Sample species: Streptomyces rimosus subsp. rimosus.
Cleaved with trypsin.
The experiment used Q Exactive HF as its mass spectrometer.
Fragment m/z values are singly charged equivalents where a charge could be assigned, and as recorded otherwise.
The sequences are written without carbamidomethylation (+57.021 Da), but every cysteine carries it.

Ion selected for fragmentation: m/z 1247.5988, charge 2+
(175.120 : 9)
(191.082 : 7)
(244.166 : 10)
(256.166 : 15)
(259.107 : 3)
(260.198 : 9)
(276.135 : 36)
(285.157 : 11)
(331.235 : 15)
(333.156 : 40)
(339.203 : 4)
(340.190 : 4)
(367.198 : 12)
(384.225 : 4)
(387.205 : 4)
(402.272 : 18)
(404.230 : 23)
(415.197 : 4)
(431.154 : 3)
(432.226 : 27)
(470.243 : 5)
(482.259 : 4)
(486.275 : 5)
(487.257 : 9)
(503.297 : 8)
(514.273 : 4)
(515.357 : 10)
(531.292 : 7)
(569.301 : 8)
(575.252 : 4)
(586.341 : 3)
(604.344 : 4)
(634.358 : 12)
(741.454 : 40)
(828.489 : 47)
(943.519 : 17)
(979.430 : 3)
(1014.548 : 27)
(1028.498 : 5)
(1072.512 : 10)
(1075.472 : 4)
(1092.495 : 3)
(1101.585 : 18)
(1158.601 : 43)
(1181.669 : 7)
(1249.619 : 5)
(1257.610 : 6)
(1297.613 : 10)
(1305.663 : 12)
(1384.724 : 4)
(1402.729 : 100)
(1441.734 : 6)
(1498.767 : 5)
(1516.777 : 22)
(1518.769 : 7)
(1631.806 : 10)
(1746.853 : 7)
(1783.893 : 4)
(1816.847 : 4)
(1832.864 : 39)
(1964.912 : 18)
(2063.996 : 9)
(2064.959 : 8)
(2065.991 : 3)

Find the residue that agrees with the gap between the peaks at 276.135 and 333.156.
Taking the difference yields 57.021, in agreement with glycine (G), residue mass 57.021.

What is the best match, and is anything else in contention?
FQGVVMSNDNPFGSADSPELAALK
How sure: 99%

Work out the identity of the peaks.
{"y2": 260.198, "y3": 331.235, "y4": 402.272, "y5": 515.357, "y7": 741.454, "y8": 828.489, "y9": 943.519, "y10": 1014.548, "y11": 1101.585, "y12": 1158.601, "y13": 1305.663, "y14": 1402.729, "y15": 1516.777, "y16": 1631.806, "y18": 1832.864, "b2": 276.135, "b3": 333.156, "b4": 432.226, "b5": 531.292, "b10": 1092.495, "y14-H2O": 1384.724, "y15-H2O": 1498.767, "y21-H2O 2+": 1072.512, "b2-NH3": 259.107, "b4-NH3": 415.197, "b5-NH3": 514.273, "b10-NH3": 1075.472, "a4": 404.230, "a5": 503.297, "internal GVV": 256.166, "internal QGV": 285.157, "internal PEL": 340.190, "internal QGVV": 384.225, "internal GVVM": 387.205, "internal SNDN": 431.154, "internal PELAA": 482.259, "internal PFGSAD": 575.252}